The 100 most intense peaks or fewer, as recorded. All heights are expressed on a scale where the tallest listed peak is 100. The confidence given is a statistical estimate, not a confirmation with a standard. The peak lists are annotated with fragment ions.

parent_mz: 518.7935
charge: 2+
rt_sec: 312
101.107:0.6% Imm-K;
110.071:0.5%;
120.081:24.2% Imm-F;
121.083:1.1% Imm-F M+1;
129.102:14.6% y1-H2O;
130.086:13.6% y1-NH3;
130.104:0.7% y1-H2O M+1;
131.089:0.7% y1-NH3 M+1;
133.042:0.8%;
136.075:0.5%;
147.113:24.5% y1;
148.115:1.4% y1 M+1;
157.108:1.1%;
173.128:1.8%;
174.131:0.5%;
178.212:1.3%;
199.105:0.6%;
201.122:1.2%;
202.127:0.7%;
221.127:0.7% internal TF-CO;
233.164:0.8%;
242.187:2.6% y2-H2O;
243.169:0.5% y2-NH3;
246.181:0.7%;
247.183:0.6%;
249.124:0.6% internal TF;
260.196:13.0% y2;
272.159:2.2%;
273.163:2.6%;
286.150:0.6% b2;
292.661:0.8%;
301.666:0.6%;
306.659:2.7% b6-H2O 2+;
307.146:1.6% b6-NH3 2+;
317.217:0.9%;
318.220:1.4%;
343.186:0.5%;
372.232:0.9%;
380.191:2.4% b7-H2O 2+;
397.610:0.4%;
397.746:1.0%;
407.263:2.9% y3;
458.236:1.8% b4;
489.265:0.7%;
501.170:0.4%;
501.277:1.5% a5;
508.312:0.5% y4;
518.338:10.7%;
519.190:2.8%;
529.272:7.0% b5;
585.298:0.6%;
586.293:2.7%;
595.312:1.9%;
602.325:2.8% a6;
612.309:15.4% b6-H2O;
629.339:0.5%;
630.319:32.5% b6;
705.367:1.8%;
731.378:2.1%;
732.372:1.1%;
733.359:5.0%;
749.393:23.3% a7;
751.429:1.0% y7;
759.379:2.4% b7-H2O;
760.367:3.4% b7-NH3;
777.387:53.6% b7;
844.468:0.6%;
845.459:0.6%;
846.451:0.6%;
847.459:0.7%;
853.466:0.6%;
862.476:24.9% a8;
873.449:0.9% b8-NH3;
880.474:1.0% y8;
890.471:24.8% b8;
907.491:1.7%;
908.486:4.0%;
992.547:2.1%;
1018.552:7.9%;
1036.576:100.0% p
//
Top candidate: RETAATFLK
Confidence in the match: near certain
PTMs: none; Formula: C46H77N13O14; Calculated mass: 1035.5713 Da; Mass error: +1.1 ppm; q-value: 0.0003; Residues whose order the peaks leave open: T3-A4

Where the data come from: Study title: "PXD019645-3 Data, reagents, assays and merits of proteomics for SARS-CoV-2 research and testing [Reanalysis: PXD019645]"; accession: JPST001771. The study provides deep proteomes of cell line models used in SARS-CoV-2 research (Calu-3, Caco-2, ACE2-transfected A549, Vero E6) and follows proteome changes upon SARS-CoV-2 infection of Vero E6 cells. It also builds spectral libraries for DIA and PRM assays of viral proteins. The protease here was trypsin. Which instrument? Orbitrap Fusion Lumos.